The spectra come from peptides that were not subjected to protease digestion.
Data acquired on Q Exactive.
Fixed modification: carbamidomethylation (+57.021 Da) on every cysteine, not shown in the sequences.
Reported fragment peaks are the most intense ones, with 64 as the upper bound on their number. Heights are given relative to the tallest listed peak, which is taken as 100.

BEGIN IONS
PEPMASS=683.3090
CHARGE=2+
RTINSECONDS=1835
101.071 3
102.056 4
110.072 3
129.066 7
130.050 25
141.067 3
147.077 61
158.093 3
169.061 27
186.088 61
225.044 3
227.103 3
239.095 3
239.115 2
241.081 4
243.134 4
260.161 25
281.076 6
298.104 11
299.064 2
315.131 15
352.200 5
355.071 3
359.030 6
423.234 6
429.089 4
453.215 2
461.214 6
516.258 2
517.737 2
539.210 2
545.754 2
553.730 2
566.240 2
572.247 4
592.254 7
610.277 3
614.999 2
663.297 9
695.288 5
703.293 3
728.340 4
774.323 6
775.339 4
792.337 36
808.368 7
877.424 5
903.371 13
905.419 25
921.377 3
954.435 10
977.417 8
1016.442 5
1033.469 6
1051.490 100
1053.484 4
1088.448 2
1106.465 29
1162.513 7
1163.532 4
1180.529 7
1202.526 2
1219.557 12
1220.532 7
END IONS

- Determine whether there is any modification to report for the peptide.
  None to report.

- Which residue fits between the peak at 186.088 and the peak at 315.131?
  The separation is 129.043, consistent with glutamate (E) at residue mass 129.043.

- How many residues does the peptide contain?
  Residue count: 12.

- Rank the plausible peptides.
  GQEPPEHMAELQ (prob. 99%)

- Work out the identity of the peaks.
  101.07  Q immonium
102.06  E immonium
110.07  H immonium
129.07  y(1)-H2O
130.05  y(1)-NH3
147.08  y(1)
158.09  a(2)
169.06  b(2)-NH3
186.09  b(2)
227.10  int EP
243.13  y(2)-NH3
260.16  y(2)
298.10  b(3)-NH3
315.13  b(3)
461.21  int PPEH
517.74  y(9)-NH3²⁺
553.73  b(10)²⁺
566.24  int PEHMA
592.25  int PPEHM
610.28  b(11)²⁺
663.30  int PPEHMA
695.29  int PEHMAE
728.34  y(6)
775.34  b(7)
954.44  y(8)
977.42  b(9)
1033.47  y(9)-H2O
1051.49  y(9)
1088.45  b(10)-H2O
1106.47  b(10)
1162.51  y(10)-H2O
1180.53  y(10)
1202.53  b(11)-NH3
1219.56  b(11)

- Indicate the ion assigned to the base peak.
  m/z 1051.490 = y(9); the last 9 residues (PPEHMAELQ), charge 1+.

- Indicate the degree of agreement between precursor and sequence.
  Error in ppm: +0.3 (calculated m/z 683.3088).

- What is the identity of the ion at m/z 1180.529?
  Identity of m/z 1180.529: y(10) - the last 10 residues (EPPEHMAELQ), charge 1+.